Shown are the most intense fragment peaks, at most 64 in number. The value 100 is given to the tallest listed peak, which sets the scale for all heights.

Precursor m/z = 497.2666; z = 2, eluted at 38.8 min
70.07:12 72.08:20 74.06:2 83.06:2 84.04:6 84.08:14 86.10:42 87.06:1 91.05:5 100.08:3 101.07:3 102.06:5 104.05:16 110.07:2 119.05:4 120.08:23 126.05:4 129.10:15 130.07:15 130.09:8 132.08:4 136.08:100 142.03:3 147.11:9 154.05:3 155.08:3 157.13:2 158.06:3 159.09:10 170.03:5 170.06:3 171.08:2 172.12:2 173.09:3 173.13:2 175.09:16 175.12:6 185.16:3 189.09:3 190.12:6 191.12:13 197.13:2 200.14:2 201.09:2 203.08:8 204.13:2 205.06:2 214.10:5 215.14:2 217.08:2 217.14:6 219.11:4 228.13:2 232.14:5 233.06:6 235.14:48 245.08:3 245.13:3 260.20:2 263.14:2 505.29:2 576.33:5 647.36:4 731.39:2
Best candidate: YVDEINLK
Reliability: high
Formula: C45H72N10O15; Cleavages seen: 3 of 7; Protein: FAD dependent oxidoreductase family protein (BG04_961, A0A0B6AB67); Protein's organism: Priestia megaterium; Order not shown by the fragments: Y1-V2, D3-N6
Annotated peaks: 72.08 [immonium V]; 84.04 [immonium E-H2O]; 84.08 [immonium K-NH3]; 86.10 [immonium L/I]; 87.06 [immonium N]; 102.06 [immonium E]; 129.10 [y(1)-H2O]; 130.09 [y(1)-NH3]; 136.08 [immonium Y]; 147.11 [y(1)]; 200.14 [internal IN-CO]; 217.08 [internal DE-CO]; 228.13 [internal IN]; 235.14 [a(2)]; 245.08 [internal DE]; 245.13 [b(2)-H2O]; 260.20 [y(2)]; 263.14 [b(2)]; 731.39 [y(6)]

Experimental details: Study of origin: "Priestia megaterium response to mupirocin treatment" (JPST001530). Biological source: Priestia megaterium NBRC 15308 = ATCC 14581. Conditions of this sample: strain: NBRC 15308 (ATCC 14581). For digestion, trypsin was used. Instrument used: Q Exactive.